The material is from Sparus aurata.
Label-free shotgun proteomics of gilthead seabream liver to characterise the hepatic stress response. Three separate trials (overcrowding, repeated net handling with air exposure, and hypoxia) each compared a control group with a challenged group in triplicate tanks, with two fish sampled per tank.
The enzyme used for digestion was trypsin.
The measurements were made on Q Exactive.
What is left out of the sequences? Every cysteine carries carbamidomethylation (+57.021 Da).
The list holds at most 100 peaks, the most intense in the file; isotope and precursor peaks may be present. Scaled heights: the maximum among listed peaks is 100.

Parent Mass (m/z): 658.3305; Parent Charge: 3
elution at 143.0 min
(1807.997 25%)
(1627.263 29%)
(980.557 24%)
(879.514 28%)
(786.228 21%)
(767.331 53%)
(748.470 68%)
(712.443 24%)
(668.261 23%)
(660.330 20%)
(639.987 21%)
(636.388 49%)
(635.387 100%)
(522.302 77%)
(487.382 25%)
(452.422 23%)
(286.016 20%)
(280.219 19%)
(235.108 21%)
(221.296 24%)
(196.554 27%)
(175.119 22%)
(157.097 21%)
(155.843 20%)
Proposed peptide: VTENHADPETMLLSFLR [probable]
PTMs: none | Cleavages seen: 7 of 16 | From protein: Xanthine dehydrogenase/oxidase (LOC115577014, A0A671YSL1) | Protein positions: 9-25 | Protein's organism: Sparus aurata | Neutral mass: 1971.970 Da | Peptide ends: one end was not made by the enzyme | Order not fixed by the main ion series: V1-D7, P8-E9, S14-L16
Assigned peaks: 635.39 y5, 522.30 y4, 748.47 y6, 767.33 b7, 636.39 y5 13C, 879.51 y7, 980.56 y8, 175.12 y1, 235.11 int. SF